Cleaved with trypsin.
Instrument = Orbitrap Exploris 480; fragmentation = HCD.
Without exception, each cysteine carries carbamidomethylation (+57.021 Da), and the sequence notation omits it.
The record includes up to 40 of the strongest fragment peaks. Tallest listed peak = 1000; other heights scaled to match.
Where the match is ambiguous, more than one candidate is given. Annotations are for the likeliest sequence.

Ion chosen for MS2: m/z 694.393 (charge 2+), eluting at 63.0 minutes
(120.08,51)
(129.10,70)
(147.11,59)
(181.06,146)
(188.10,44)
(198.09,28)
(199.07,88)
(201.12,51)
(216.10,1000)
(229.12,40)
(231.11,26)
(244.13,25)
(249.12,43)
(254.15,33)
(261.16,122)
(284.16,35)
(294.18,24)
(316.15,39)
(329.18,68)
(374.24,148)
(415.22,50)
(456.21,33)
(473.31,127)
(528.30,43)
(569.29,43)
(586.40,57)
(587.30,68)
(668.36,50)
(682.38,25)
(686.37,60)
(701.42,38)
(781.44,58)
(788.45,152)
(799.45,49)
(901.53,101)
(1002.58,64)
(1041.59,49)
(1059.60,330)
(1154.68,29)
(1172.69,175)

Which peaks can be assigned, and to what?
147.11 -> y1, 261.16 -> y2, 374.24 -> y3, 473.31 -> y4, 701.42 -> y6, 788.45 -> y7, 901.53 -> y8, 1002.58 -> y9, 1059.60 -> y10, 1172.69 -> y11, 216.10 -> b2, 329.18 -> b3, 129.10 -> y1-H2O, 244.13 -> y2-NH3, 1041.59 -> y10-H2O, 1154.68 -> y11-H2O, 198.09 -> b2-H2O, 199.07 -> b2-NH3, 188.10 -> a2, 201.12 -> int(LS), 229.12 -> int(DI), 316.15 -> int(LSD), 415.22 -> int(SDIV)

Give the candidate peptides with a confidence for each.
SQIGTLSDIVLNK (confidence 0.99)

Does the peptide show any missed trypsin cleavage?
Missed sites: 0.